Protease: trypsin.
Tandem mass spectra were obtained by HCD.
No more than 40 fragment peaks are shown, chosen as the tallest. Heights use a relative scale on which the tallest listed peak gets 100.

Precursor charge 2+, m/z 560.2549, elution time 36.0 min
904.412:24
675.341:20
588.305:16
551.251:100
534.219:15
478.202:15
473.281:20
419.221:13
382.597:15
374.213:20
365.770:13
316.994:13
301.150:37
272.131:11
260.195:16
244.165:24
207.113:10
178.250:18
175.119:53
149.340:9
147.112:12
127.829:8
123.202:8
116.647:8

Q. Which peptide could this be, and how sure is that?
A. QSNDSDVAQR
Reliability: 99%

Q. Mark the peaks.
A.
551.251	prec-H2O^2
175.119	y1
904.412	y8
374.213	y3
473.281	y4
675.341	y6
588.305	y5

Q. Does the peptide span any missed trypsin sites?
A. None were missed.

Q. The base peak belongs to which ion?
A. The annotation at m/z 551.251 is prec-H2O^2, which stands for the whole peptide after loss of water.

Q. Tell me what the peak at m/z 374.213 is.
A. At m/z 374.213: y3, corresponding to the last 3 residues (AQR), charge 1+.

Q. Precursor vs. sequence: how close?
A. m/z (calc) = 560.2549; error = 0.0 ppm.